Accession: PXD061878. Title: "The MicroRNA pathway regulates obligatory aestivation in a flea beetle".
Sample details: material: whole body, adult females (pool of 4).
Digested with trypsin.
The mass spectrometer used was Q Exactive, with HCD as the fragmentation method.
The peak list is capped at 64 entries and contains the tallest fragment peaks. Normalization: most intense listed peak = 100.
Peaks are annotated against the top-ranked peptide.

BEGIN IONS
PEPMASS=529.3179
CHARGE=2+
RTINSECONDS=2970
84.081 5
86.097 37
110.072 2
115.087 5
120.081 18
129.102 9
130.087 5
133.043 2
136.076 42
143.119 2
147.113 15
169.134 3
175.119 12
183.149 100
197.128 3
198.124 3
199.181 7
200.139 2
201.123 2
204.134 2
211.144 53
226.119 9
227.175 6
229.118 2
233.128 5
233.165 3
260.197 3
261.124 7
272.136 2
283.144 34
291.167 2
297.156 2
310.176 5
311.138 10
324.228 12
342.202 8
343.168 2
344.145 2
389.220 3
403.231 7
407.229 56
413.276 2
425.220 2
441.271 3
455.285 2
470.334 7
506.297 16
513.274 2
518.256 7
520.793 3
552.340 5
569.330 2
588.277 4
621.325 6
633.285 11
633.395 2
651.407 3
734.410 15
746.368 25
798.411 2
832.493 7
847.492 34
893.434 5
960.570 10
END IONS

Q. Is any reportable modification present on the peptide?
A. None to report.

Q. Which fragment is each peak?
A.
| m/z | ion |
|---|---|
| 147.113 | y1 +K |
| 310.176 | y2 +Y |
| 407.229 | y3 +P |
| 506.297 | y4 +V |
| 621.325 | y5 +D |
| 734.410 | y6 +L |
| 847.492 | y7 +I |
| 960.570 | y8 +I |
| 211.144 | b2 +PI |
| 324.228 | b3 +I |
| 552.340 | b5 +LD |
| 651.407 | b6 +V |
| 129.102 | y1-H2O |
| 130.087 | y1-NH3 |
| 389.220 | y3-H2O |
| 633.395 | b6-H2O |
| 183.149 | a2 |
| 169.134 | VP-CO internal |
| 197.128 | VP internal |
| 199.181 | II-CO internal |
| 201.123 | LD-CO internal |
| 227.175 | II internal |
| 229.118 | LD internal |
| 233.128 | PY-CO internal |
| 261.124 | PY internal |
| 342.202 | ILD internal |
| 441.271 | ILDV internal |
| 455.285 | IILD internal |
| 84.081 | Imm-K-NH3 |
| 86.097 | Imm-L/I |
| 136.076 | Imm-Y |

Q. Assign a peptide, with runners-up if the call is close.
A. PIILDVPYK, probability 0.99

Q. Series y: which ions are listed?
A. y1, y2, y3, y4, y5, y6, y7 and y8.

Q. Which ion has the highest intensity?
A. Ion a2 is the peak at m/z 183.149: the first 2 residues (PI), charge 1+, minus CO.